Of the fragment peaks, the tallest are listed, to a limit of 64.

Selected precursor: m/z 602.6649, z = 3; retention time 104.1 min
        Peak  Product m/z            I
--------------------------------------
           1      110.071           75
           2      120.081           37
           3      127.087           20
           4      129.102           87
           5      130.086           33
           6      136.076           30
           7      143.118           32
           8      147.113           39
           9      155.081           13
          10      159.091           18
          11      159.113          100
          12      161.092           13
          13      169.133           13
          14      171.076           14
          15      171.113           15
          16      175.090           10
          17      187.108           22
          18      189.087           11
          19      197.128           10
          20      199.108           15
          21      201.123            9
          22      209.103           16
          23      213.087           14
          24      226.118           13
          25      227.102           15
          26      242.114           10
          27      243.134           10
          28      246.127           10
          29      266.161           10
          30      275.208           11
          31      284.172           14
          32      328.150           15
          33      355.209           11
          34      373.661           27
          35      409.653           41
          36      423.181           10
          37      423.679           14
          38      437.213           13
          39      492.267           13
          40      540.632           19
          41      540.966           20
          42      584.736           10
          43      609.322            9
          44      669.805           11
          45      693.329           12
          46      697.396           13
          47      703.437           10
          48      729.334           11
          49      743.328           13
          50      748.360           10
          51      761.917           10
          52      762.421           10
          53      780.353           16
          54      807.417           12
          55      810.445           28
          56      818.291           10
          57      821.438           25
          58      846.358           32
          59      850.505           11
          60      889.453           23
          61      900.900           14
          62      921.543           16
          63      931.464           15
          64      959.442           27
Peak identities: y1 +K at 147.11, y2 +K at 275.21, y6 at 703.44, y7 +F at 850.51, y8 +A at 921.54, y11(2+) +TWK[Carbamidomethyl] at 697.40, y12(2+) +E at 761.92, y13(2+) +P at 810.45, y13(3+) at 540.63, b2 +SV at 187.11, y1-H2O at 129.10, y1-NH3 at 130.09, b14-H2O(2+) at 821.44, a2 at 159.11, int(PET) at 328.15, imm F at 120.08, imm W at 159.09, y13(3+) iso1 at 540.97, y12(2+) iso1 at 762.42
Likeliest peptide: SVPETWK[Carbamidomethyl]AFLESVKK [70%]

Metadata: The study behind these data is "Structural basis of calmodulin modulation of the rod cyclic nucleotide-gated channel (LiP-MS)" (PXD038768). Taxonomy: Bos taurus. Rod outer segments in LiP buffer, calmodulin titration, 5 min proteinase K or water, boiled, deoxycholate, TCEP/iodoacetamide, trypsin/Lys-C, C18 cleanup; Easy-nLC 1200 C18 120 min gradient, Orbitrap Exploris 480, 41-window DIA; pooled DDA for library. Experimental condition: material: rod outer segment membranes. The digestion used trypsin. For these measurements the instrument was Orbitrap Exploris 480 and fragmentation was done by HCD.